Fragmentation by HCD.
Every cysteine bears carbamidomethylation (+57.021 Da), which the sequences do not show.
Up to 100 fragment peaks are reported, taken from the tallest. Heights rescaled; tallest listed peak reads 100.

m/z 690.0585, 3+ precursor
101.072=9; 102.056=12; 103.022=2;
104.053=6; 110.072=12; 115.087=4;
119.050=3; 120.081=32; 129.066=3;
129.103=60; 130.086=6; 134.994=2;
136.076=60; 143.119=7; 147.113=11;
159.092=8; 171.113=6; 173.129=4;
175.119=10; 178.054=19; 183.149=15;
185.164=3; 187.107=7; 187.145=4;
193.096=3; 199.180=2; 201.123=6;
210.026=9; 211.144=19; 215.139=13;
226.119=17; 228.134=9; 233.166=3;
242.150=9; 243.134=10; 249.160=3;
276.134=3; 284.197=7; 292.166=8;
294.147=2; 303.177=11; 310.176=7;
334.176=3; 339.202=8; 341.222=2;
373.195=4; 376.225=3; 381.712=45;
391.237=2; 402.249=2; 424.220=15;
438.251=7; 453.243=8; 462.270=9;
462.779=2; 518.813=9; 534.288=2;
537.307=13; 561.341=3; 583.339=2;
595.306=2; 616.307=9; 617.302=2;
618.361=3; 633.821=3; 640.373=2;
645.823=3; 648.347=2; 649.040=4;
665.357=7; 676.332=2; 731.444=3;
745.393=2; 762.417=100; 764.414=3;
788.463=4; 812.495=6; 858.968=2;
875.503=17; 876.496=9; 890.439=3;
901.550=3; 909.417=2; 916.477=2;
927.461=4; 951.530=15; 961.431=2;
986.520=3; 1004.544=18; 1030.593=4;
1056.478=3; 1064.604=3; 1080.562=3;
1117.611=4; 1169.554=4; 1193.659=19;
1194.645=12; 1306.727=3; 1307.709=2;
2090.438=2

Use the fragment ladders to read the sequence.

Charge 3+ and m/z 690.0585 put the neutral mass of the precursor at 2067.154 Da.

y series (read from the C-terminus; start 19.018, water plus a proton):
y1 147.113: +128.095 = K
y2 310.176: +163.063 = Y
y3 424.220: +114.044 = N
y4 537.307: +113.087 = L/I
y5 665.357: +128.050 = Q
y6 762.417: +97.060 = P
y7 875.503: +113.086 = L/I
y8 1004.544: +129.041 = E
y9 1117.611: +113.067 = L/I
Between the last y ion and the whole peptide (MH+): 950.55 = a gap of unknown composition

b fragments, read from the N-terminus, starting with one proton (1.007):
b2 292.166: +291.159 = perhaps K + Y (order unknown)
b3 391.237: +99.071 = V
b5 561.341: +170.104 = perhaps A + V, or G + L/I (order unknown)
b6 618.361: +57.020 = G
b7 731.444: +113.083 = L/I
b8 788.463: +57.019 = G
b9 951.530: +163.067 = Y
b10 1064.604: +113.074 = L/I
b11 1193.659: +129.055 = E
b12 1306.727: +113.068 = L/I

These steps get as far as <291.159>V<170.104>GLGYLELPQLNYK, leaving the gaps open. I and L are not distinguished.

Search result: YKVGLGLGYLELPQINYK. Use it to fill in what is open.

291.159: YK, 291.158 by calculation
170.104: GL, 170.106 by calculation
Whole peptide: calculated 2067.140 Da, measured 2067.154.

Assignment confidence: near certain
Marked peaks:
* 101.072 = imm. Q
* 102.056 = imm. E
* 129.103 = y1-H2O
* 130.086 = y1-NH3
* 136.076 = imm. Y
* 143.119 = GL-CO internal
* 147.113 = y1
* 171.113 = GL internal
* 183.149 = LP-CO internal
* 211.144 = LP internal
* 215.139 = LE-CO internal
* 226.119 = PQ internal
* 228.134 = IN internal
* 242.150 = QI internal
* 243.134 = LE internal
* 284.197 = LGL internal
* 292.166 = b2
* 310.176 = y2
* 334.176 = LGY internal
* 339.202 = LPQ internal
* 373.195 = y6-NH3++
* 381.712 = y6++
* 391.237 = b3
* 424.220 = y3
* 438.251 = y7++
* 453.243 = PQIN internal
* 537.307 = y4
* 561.341 = b5
* 616.307 = PQINY internal
* 618.361 = b6
* 665.357 = y5
* 731.444 = b7
* 745.393 = y6-NH3
* 762.417 = y6
* 788.463 = b8
* 875.503 = y7
* 951.530 = b9
* 986.520 = y8-H2O
* 1004.544 = y8
* 1064.604 = b10
* 1117.611 = y9
* 1193.659 = b11
* 1306.727 = b12